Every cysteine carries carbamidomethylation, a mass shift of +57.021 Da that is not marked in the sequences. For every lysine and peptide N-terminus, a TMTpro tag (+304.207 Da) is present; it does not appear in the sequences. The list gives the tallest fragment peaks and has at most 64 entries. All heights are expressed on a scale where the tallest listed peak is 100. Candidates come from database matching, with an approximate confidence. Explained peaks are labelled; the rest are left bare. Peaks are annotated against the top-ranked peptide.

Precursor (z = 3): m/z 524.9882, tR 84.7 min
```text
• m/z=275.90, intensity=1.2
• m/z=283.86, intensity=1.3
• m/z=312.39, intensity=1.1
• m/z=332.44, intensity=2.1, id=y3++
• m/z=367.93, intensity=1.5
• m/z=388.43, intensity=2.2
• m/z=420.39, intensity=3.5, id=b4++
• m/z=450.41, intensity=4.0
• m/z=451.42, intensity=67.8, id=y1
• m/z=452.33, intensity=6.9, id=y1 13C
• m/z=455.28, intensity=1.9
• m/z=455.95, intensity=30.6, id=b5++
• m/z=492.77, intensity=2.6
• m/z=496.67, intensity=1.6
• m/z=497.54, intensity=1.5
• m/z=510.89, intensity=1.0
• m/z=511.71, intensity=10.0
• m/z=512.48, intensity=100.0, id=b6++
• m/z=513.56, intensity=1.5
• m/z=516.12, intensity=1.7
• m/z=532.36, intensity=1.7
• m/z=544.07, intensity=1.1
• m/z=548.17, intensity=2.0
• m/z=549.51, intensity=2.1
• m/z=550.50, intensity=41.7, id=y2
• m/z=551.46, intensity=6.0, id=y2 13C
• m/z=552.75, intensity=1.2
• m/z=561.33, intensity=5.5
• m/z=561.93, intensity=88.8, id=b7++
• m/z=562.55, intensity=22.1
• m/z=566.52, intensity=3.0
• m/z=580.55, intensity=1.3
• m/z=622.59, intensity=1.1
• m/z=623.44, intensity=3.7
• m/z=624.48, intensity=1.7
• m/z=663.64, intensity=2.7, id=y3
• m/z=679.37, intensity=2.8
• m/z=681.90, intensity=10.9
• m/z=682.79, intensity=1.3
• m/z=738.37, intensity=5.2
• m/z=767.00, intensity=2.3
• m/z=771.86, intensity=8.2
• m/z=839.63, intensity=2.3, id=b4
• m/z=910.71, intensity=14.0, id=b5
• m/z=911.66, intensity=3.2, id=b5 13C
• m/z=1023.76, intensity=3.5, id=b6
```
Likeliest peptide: ELYEALVK
Probability: 0.98
Runners-up: none
Mods: only the fixed ones
Explained intensity: 77%
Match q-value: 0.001
From protein: 2-hydroxyacylsphingosine 1-beta-galactosyltransferase (UGT8, Q16880)
Location: 408-415
Species: Homo sapiens
Precursor neutral mass: 1571.943 Da

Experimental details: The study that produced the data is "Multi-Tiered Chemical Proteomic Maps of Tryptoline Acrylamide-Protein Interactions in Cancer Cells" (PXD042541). Source species: Homo sapiens. Sample conditions: strain: Ramos; material: cells. Digestion: trypsin. Method used for fragmentation: CID. Low-resolution MS/MS; allow 0.5 m/z on fragment masses.